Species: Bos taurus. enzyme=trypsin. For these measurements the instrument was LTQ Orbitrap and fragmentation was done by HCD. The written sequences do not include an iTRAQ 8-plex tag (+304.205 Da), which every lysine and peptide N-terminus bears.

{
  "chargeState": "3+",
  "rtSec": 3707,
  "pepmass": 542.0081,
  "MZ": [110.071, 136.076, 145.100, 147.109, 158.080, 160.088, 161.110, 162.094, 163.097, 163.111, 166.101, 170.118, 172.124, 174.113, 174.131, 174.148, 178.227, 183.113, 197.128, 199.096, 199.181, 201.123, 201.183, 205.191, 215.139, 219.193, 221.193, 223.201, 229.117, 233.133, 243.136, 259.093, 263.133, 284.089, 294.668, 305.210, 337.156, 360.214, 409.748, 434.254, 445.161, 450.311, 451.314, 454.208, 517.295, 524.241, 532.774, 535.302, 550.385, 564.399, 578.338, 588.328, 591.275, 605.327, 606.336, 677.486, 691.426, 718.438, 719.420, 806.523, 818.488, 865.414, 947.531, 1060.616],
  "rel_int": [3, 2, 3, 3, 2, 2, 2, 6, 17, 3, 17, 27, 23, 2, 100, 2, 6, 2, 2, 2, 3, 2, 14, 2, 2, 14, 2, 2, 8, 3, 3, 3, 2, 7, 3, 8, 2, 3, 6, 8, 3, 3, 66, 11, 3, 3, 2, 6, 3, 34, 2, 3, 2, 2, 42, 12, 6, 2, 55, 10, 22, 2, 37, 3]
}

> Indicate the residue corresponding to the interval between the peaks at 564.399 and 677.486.
For a gap of 113.087, the match is leucine or isoleucine (L/I), with residue mass 113.084.

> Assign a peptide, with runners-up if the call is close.
Q(+0.98)TALVELLK - confident, 99%

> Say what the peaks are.
201.12	int. VE-CO
229.12	int. VE
305.21	tag ion
434.25	b1
451.31	y1
517.30	b2-H2O
535.30	b2
564.40	y2
578.34	a3
588.33	b3-H2O
606.34	b3
677.49	y3
691.43	a4
719.42	b4
806.52	y4
818.49	b5
947.53	b6
1060.62	b7

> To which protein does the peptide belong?
Albumin (ALB, P02769), residues 549 to 557.

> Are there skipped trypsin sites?
The peptide contains none.

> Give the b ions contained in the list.
b1, b2, b3, b4, b5, b6 and b7.